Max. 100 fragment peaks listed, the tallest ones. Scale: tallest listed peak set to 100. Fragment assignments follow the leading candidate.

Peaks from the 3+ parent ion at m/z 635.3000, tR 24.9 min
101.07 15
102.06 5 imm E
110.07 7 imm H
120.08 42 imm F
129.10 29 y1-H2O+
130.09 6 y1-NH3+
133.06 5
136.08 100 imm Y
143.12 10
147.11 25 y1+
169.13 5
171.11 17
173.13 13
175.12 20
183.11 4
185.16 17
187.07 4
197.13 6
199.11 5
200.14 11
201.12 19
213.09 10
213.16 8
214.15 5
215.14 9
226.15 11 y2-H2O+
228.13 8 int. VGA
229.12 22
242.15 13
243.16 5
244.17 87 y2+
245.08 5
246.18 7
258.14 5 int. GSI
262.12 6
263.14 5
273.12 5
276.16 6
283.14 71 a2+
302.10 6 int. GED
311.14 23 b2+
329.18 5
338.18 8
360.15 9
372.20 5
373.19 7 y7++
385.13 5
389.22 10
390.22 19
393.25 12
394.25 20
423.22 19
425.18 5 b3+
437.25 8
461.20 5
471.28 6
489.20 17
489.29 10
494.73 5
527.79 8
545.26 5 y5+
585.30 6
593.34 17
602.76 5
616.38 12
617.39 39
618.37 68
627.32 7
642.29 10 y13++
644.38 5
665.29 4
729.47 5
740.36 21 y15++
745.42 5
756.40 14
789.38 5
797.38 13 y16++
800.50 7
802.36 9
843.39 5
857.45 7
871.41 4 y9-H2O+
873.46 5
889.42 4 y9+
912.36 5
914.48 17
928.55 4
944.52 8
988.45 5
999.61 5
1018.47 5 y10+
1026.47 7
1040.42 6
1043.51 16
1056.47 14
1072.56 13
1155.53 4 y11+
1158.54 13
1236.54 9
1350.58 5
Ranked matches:
1. YFNPVGAHESGSIGEDPK (confidence 0.99)
Theoretical neutral mass: 1902.8748 Da
Mass error: +1.8 ppm
Share of listed intensity explained: 39%
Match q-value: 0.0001
Observed mass: 1902.878 Da
Residues whose order the peaks leave open: Y1-F2, P4-V5, G6-A7, S10-G11, S12-I13, G14-D16

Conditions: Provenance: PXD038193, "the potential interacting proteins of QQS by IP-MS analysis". Species sampled: Arabidopsis thaliana. Experimental condition: material: anthers; time: flower stage 12-15; genotype: QQS overexpression (35S:QQS-GFP); extract: anti-GFP immunoprecipitation. Proteins were cut into peptides with trypsin. For these measurements the instrument was LTQ and fragmentation was done by HCD.